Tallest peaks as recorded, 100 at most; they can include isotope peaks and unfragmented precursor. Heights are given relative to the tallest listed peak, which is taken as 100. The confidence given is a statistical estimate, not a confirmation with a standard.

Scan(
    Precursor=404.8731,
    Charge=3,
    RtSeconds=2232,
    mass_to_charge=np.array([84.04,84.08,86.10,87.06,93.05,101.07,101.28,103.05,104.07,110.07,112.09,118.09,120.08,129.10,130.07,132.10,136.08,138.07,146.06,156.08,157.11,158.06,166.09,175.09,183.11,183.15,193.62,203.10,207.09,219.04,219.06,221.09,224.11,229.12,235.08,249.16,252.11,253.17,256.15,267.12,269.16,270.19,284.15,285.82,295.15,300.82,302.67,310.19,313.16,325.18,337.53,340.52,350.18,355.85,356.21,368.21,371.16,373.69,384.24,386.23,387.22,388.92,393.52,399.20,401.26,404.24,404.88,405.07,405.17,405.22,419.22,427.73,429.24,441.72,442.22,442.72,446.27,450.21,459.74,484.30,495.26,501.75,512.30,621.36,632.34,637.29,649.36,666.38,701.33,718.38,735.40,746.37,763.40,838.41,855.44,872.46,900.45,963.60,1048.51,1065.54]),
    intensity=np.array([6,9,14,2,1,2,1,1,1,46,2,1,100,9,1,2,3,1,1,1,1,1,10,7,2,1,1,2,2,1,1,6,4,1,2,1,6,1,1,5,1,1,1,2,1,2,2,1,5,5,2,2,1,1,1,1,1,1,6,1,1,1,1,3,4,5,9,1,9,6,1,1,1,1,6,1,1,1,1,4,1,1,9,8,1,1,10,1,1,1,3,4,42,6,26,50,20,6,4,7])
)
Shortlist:
1) RLNQHNHFF (confident)
Monoisotopic mass: 1211.5948 Da
Bonds covered: 7 of 8
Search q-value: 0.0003
Protein match: E3 ubiquitin-protein ligase AMFR (AMFR, Q9UKV5)
Measured neutral mass: 1211.597 Da
What each peak is:
84.04  Q-NH3 immonium
86.10  L/I immonium
87.06  N immonium
101.07  Q immonium
110.07  H immonium
112.09  R-NH3 immonium
120.08  F immonium
166.09  y1
224.11  int(HN-CO)
252.11  int(HN)
253.17  b2-NH3
270.19  b2
313.16  y2
325.18  b5++
373.69  b6-NH3++
384.24  b3
399.20  p-NH3+++
442.22  b7-NH3++
442.72  b7-NH3++ isotope
450.21  y3
484.30  a4
495.26  b4-NH3
512.30  b4
621.36  a5
649.36  b5
735.40  a6
746.37  b6-NH3
763.40  b6
872.46  a7
900.45  b7

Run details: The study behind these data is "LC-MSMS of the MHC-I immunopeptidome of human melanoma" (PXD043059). The sample analysed here came from Homo sapiens. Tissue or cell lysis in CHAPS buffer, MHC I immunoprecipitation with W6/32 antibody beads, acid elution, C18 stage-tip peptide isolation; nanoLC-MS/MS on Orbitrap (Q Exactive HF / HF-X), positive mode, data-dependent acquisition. Recorded for this sample: extract: MHC class I immunoprecipitated peptides. These are peptides measured without any protease digest.